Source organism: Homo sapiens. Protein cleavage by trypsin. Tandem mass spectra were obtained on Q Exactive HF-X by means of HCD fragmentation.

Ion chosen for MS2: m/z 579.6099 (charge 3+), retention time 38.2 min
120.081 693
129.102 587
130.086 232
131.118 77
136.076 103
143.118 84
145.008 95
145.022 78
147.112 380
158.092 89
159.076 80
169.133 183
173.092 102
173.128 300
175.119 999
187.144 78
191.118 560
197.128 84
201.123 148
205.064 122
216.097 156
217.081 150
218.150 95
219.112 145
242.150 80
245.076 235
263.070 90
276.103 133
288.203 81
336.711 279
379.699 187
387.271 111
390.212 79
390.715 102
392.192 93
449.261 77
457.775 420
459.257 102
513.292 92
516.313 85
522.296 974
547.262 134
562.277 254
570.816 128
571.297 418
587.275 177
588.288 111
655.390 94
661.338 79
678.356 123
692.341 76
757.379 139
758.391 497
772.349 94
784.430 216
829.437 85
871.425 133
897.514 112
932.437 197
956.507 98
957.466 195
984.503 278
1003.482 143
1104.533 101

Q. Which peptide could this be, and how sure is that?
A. {"AFQNTATACAPVSHYR": "99%"}

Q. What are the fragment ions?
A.
120.08: imm F
136.08: imm Y
158.09: y1-NH3
175.12: y1
191.12: a2
219.11: b2
276.10: internal TAC
379.70: y6²⁺
562.28: y4
588.29: y11²⁺
661.34: y5
758.39: y6
829.44: y7
932.44: y8
1003.48: y9
1104.53: y10

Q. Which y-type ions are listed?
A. y1, y4, y5, y6, y7, y8, y9, y10 and y11.